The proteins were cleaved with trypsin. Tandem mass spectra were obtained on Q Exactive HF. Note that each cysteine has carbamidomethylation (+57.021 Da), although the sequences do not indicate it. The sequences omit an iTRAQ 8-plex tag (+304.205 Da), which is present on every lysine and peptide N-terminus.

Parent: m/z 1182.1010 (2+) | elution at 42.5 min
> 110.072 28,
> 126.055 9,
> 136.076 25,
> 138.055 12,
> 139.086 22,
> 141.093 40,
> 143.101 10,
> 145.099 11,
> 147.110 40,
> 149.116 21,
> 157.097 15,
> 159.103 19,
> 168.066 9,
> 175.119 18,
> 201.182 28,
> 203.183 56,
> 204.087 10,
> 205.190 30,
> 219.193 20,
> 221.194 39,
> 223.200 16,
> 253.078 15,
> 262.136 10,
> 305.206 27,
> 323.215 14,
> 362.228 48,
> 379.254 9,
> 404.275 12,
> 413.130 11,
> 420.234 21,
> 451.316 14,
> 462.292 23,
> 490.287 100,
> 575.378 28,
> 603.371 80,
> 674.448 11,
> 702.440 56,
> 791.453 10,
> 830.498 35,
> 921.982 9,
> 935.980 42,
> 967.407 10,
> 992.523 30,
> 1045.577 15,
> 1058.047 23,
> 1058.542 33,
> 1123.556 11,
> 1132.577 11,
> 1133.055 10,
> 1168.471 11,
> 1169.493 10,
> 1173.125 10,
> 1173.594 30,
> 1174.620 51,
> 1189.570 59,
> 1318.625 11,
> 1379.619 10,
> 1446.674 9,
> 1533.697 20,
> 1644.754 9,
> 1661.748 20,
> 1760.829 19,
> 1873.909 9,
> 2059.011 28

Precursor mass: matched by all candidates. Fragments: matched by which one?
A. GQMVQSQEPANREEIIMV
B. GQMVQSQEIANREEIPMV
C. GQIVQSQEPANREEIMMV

(C)
b and y ions that find a matching peak: 5 for A, 6 for B and 18 for C.

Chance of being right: 99%
Peak identities: 362.228 [b1] | 462.292 [a2] | 490.287 [b2] | 575.378 [a3] | 603.371 [b3] | 674.448 [a4] | 702.440 [b4] | 830.498 [b5] | 935.980 [b14^2+] | 992.523 [b15^2+] | 1045.577 [b7] | 1058.047 [b16^2+] | 1058.542 [b16^2+ iso1] | 1123.556 [b17^2+] | 1173.594 [prec-NH3^2+] | 1174.620 [b8] | 1189.570 [y10] | 1318.625 [y11] | 1446.674 [y12] | 1533.697 [y13] | 1644.754 [y14-NH3] | 1661.748 [y14] | 1760.829 [y15] | 1873.909 [y16]